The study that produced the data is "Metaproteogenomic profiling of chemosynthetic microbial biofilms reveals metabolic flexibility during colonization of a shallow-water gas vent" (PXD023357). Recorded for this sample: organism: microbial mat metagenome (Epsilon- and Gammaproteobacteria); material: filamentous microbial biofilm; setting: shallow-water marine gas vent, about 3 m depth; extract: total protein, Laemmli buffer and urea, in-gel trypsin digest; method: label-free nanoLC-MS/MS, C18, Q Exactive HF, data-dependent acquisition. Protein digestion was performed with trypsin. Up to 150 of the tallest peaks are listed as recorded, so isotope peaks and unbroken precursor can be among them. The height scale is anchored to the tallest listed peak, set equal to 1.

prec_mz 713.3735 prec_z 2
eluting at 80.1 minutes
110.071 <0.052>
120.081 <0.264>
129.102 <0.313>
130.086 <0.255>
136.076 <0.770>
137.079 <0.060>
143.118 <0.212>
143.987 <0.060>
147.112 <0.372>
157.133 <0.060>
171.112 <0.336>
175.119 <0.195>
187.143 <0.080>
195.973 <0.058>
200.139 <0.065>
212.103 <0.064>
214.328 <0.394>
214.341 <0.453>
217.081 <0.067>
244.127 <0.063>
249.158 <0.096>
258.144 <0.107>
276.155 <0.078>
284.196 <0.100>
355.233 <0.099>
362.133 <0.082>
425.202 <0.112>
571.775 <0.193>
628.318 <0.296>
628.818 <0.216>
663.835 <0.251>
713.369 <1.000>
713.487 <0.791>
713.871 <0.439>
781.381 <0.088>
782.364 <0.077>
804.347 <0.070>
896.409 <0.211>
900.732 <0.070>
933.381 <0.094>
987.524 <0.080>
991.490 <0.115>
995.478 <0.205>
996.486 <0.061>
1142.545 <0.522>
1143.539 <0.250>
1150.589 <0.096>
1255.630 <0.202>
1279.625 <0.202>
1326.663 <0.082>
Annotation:
147.112  y1 +K
276.155  y2 +E
781.381  y6
896.409  y7 +D
995.478  y8 +V
1142.545  y9 +F
571.775  y9++
1255.630  y10 +I
628.318  y10++
1326.663  y11 +A
663.835  y11++
171.112  b2 +VA
284.196  b3 +I
987.524  b9
1150.589  b10 +Y
1279.625  b11 +E
129.102  y1-H2O
130.086  y1-NH3
258.144  y2-H2O
143.118  a2
713.369  parent++
120.081  immonium F
136.076  immonium Y
137.079  immonium Y isotope
628.818  y10++ isotope
713.871  parent++ isotope
996.486  y8 isotope
1143.539  y9 isotope
Peptide: VAIFVDRGEYEK (confident, 99%)
Modifications: none; Molecular formula: C65H100N16O20; Error: +1.7 ppm; Intensity explained: 69%; Backbone bonds with an ion: 9 of 11; Neutral mass: 1424.732 Da; Residues whose order the peaks leave open: R7-E9